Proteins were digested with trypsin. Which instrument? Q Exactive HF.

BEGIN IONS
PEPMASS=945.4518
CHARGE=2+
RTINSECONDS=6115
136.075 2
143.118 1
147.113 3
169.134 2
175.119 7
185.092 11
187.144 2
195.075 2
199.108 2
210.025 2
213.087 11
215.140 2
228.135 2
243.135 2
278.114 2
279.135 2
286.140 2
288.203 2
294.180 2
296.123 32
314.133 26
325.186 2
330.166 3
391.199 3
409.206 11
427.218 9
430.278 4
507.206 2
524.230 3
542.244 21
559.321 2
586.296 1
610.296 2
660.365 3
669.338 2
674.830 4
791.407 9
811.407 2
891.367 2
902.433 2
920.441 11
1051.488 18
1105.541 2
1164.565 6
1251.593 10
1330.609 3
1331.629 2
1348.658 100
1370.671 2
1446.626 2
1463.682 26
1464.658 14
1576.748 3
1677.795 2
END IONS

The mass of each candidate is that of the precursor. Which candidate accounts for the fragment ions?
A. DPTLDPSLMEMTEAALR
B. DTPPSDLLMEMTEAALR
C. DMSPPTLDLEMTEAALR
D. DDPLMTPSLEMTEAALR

Candidate A. The b and y ions that match come to 19 for A, 11 for B, 7 for C and 7 for D.

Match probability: 0.99
Peak identities:
mz,ion
1348.658,y12
296.123,b3-H2O
314.133,b3
1463.682,y13
542.244,b5
1051.488,y9
409.206,b4-H2O
213.087,b2
185.092,a2
920.441,y8
1251.593,y11
427.218,b4
791.407,y7
175.119,y1
1164.565,y10
674.830,y12 2+
430.278,y4
660.365,y6
1576.748,y14
524.230,b5-H2O
330.166,int(TLD)
1331.629,y12-NH3
195.075,b2-H2O
215.140,int(TL)
1677.795,y15
187.144,int(TL-CO)
286.140,a3
288.203,y2
902.433,y8-H2O
199.108,int(PT)
559.321,y5